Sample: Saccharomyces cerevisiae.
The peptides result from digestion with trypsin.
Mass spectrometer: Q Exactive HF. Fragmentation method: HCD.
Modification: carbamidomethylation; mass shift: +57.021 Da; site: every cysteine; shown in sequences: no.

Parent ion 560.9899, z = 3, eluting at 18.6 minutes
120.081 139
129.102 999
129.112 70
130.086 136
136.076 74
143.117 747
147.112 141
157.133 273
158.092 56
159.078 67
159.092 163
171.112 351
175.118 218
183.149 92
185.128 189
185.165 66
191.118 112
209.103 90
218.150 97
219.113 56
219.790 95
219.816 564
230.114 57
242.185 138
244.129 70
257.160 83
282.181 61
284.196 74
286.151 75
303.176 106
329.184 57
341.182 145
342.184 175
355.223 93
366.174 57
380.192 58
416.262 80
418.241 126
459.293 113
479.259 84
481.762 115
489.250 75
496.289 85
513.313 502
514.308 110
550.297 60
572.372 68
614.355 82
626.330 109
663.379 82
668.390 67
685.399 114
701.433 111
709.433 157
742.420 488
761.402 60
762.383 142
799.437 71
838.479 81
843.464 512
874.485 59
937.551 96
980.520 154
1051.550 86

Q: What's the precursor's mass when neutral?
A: 1679.948 Da, which is the difference m/z − 1.00728 multiplied by 3.

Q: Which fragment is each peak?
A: y1 +R 175.118 | y3 +AG 303.176 | y4 +I 416.262 | y5 +P 513.313 | y5++ 257.160 | y6 +T 614.355 | y7 +A 685.399 | y8 +G 742.420 | y9 +T 843.464 | y10 +H 980.520 | y11 +A 1051.550 | b2 +AV 171.112 | b3 +L 284.196 | b7 701.433 | y1-NH3 158.092 | y3-NH3 286.151 | y5-NH3 496.289 | y10-H2O++ 481.762 | y13-H2O++ 626.330 | a2 143.117 | internal IA-CO 157.133 | internal TG 159.078 | internal IA 185.128 | internal FA-CO 191.118 | internal AH 209.103 | internal FA 219.113 | internal TGA 230.114 | internal LK 242.185 | internal PIA 282.181 | internal KFAA 418.241 | Imm-F 120.081 | Imm-R 129.112

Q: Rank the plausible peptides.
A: AVLKFAAHTGATPIAGR
Estimated confidence: 99%

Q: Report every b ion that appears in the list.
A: b2, b3 and b7.

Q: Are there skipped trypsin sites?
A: Missed after K4; count 1.

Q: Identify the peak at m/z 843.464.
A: m/z 843.464 is assigned as y9, that is, the last 9 residues (TGATPIAGR), charge 1+.